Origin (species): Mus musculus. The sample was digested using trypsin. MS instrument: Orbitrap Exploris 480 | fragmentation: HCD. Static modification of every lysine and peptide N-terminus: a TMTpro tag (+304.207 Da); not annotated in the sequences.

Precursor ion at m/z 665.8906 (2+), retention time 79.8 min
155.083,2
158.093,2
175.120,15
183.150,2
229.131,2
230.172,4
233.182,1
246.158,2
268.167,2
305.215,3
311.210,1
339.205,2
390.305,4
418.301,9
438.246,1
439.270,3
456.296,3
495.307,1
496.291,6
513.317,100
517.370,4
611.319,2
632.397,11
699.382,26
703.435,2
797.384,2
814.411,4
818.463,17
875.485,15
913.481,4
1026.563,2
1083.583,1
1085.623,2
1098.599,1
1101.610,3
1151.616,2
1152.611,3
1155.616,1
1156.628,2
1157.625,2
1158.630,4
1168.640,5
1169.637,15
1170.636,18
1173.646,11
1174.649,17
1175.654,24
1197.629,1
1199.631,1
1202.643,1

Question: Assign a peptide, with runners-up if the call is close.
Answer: LVDADGPLAR - 99%

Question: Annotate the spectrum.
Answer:
  513.317 y5+
  699.382 y7+
  818.463 b5+
  175.120 y1+
  875.485 b6+
  632.397 b3+
  418.301 b1+
  496.291 y5-NH3+
  517.370 b2+
  390.305 a1+
  913.481 y9+
  814.411 y8+
  305.215 whole tag
  456.296 y4+
  439.270 y4-NH3+
  268.167 int(GPL)
  339.205 int(GPLA)
  155.083 int(GP)
  158.093 y1-NH3+
  703.435 b4+
  1085.623 b8+
  246.158 y2+
  229.131 y2-NH3+
  611.319 y6-NH3+
  797.384 y8-NH3+

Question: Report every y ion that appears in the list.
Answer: y1, y2, y4, y5, y7, y8 and y9.

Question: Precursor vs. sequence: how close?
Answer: Using the theoretical m/z of 665.8861, one obtains an error of +6.7 ppm.

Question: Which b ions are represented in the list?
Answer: b1, b2, b3, b4, b5, b6 and b8.

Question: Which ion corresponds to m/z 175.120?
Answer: You are looking at y1+ at m/z 175.120, which corresponds to the last residue (R), charge 1+.